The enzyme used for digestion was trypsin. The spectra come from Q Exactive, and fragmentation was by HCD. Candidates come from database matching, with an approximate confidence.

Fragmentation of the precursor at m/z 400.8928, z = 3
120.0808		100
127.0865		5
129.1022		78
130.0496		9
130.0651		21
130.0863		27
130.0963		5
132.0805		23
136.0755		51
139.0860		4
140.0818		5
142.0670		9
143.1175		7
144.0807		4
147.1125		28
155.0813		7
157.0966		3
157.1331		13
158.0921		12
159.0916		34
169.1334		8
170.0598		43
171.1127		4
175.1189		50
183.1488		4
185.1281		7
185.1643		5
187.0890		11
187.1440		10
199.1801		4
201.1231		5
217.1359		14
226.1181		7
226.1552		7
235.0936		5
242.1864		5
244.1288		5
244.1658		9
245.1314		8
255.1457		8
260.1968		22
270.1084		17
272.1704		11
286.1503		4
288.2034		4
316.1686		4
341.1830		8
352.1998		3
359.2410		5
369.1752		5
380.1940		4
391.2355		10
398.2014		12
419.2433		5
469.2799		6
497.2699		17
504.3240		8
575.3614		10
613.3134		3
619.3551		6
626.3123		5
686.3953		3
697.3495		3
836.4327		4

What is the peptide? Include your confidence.
KPGDVEALMLK (confidence 99%)

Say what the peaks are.
129.1022	y1-H2O
147.1125	y1
130.0863	y1-NH3
260.1968	y2
497.2699	b5
398.2014	b4
575.3614	y5
391.2355	y3
504.3240	y4
226.1552	b2
626.3123	b6
242.1864	y2-H2O
380.1940	b4-H2O
686.3953	y6-H2O
697.3495	b7

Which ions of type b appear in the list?
b2, b4, b5, b6 and b7.

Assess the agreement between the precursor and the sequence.
Using the theoretical m/z of 400.8934, one obtains an error of -1.5 ppm.

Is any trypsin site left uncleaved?
Missed sites: 0.